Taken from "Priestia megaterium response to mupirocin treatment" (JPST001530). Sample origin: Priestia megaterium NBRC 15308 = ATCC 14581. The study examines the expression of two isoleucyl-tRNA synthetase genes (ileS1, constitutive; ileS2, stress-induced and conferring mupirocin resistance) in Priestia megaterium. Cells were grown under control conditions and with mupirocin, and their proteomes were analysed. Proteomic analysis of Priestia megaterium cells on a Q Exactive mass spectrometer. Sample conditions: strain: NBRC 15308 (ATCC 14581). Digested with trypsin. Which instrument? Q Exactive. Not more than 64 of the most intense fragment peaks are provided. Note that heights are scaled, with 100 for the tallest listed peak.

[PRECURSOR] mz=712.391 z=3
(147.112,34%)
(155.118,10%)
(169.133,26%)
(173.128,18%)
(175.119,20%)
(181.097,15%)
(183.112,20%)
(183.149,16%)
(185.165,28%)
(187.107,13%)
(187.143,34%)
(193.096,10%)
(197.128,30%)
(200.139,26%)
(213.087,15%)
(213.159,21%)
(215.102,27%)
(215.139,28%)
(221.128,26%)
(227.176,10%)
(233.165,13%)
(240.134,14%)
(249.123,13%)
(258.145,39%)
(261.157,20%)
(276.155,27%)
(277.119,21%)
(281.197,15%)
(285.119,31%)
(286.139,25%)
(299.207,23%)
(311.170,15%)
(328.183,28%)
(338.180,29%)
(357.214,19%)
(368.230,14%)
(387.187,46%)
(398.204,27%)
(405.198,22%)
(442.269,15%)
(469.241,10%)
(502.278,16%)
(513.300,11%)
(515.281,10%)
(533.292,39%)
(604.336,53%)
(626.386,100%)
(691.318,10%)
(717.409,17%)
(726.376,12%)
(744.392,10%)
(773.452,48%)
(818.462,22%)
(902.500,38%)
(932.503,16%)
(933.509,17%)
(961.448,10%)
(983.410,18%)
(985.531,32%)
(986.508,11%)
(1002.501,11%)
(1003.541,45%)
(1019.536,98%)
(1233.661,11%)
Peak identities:
ion	m/z
b6	626.386
y9	1019.536
y5	604.336
b7	773.452
y3-H2O	387.187
b9	1003.541
y4	533.292
y2-H2O	258.145
b8	902.500
y1	147.112
internal TI-CO	187.143
b9-H2O	985.531
internal TI-H2O	197.128
internal VL-CO	185.165
internal DVL	328.183
internal TI	215.139
internal VD	215.102
y2	276.155
b2	200.139
internal AVD	286.139
b3	299.207
y7	818.462
y3	405.198
internal FE	277.119
internal VL	213.159
b2-NH3	183.112
internal LF	261.157
y8+i	933.509
y6	717.409
b9(2+)	502.278
y8	932.503
b3-H2O	281.197
internal VD-CO	187.107
internal FE-CO	249.123
internal LF-CO	233.165
y9-NH3	1002.501
y11	1233.661
b9-NH3	986.508
b5	513.300
y4-H2O	515.281
Rank 1: KAVDVLFETISNTLAKEEK (0.99)
Explained intensity: 74% | Bonds covered: 16 of 18 | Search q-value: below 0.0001 | Protein match: DNA-binding protein HU (hup, A0A0B6AG91)